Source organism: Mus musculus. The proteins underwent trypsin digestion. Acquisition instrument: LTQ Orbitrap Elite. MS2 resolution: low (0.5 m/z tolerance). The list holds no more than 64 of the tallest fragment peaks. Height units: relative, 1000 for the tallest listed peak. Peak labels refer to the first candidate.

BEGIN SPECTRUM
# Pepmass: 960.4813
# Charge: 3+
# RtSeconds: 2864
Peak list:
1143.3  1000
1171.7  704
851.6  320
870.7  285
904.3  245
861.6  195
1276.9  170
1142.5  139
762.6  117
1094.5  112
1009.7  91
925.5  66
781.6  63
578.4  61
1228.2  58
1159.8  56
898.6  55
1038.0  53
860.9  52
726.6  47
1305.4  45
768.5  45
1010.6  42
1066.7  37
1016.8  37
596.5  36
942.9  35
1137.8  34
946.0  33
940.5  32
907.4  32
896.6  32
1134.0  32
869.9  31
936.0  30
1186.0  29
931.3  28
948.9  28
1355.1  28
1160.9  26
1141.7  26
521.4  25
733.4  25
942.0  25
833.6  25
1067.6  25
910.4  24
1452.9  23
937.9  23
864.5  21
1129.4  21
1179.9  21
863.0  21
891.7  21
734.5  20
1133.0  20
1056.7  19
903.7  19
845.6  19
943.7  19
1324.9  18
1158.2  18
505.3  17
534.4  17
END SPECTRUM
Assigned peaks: 768.5 (y8) | 1009.7 (y11) | 1066.7 (y12) | 1137.8 (y13) | 726.6 (y16++) | 860.9 (y19++) | 896.6 (y20++) | 1142.5 (y26++) | 596.5 (b7) | 1159.8 (b14) | 521.4 (b6-H2O) | 1141.7 (b14-H2O) | 1010.6 (y11 M+1) | 1067.6 (y12 M+1) | 1160.9 (b14 M+1)
Proposed sequence: GLTGPIGPP[Oxidation]GPAGAPGDKGEAGPSGPP[Oxidation]GPTGAR
Certainty: 30%
Other contenders: another sequence or form 70%